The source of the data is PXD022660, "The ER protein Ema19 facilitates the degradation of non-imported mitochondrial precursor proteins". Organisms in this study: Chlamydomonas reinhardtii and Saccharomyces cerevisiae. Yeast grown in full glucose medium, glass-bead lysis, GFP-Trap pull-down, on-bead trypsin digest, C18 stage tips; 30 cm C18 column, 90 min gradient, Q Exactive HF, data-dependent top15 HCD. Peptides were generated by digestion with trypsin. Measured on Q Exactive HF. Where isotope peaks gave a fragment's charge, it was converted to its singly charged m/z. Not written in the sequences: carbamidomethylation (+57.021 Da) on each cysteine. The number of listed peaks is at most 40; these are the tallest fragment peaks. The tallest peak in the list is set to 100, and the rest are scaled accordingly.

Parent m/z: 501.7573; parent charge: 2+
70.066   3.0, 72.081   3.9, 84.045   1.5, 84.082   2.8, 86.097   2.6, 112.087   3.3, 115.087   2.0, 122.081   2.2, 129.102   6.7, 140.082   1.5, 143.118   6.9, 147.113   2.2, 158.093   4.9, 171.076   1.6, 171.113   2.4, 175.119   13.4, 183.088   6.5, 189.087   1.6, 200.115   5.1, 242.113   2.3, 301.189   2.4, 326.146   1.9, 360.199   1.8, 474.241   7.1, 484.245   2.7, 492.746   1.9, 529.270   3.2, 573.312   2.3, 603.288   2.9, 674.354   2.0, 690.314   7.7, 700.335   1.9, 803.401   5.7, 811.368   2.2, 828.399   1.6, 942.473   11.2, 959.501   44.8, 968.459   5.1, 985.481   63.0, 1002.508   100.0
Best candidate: (+43.01)-RISENGQR (fairly high, 85%) or anything else (very low, 15%)
Modified residues: carbamylation on the N-terminus | Chemical formula: C38H67N17O15 | Calculated mass: 1001.5003 Da | Precursor error: -0.2 ppm | Matched intensity: 48% | Bond coverage: 7 of 7 | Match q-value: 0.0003 | Order not fixed by the main ion series: none
Fragment ions: imm. E-H2O 84.045; imm. L/I 86.097; imm. R-NH3 112.087; y(1)-NH3 158.093; y(1) 175.119; b(1) 200.115; y(3) 360.199; y(4) 474.241; parent-H2O²⁺ 492.746; b(4) 529.270; y(5) 603.288; y(6) 690.314; b(6) 700.335; y(7) 803.401; b(7)-NH3 811.368; b(7) 828.399; parent 1002.508